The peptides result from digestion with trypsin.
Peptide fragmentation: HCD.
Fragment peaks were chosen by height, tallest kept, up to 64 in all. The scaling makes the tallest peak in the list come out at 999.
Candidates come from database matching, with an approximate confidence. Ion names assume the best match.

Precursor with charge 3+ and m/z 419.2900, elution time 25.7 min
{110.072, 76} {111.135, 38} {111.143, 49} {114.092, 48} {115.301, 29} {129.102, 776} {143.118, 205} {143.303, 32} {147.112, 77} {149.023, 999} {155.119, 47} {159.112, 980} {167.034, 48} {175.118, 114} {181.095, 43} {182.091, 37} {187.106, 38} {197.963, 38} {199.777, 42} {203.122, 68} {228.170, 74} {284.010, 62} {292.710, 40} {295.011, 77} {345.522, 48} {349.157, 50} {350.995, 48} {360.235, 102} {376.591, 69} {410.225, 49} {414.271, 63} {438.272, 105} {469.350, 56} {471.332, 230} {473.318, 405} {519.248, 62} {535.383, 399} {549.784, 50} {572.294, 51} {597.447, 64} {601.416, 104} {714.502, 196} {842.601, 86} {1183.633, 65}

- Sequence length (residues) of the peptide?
  Peptide length = 11 residues.

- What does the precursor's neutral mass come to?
  From (m/z − 1.00728) × 3 we get 1254.848 Da.

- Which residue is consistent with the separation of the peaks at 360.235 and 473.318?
  It works out to 113.083, which fits leucine or isoleucine (L/I) (residue mass 113.084).

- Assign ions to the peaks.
  129.10,y1-H2O
147.11,y1
159.11,a2
187.11,b2
228.17,internal VK
360.24,y3
414.27,b4
469.35,internal KVKI
471.33,y8^2+
473.32,y4
535.38,y9^2+
601.42,y5
714.50,y6
842.60,y7

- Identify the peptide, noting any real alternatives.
  SVKVKIKLGRK (prob. 99%)

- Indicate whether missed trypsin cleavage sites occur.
  Missed cleavage count: 4; located after K3, K5, K7 and R10.

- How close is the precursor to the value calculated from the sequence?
  The m/z calculates to 419.2906, so the error is -1.4 ppm.

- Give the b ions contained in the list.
  b2 and b4.

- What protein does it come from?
  SWI/SNF-related matrix-associated actin-dependent regulator of chromatin subfamily A member 4 (SMARCA4, P51532), residues 1592 to 1602.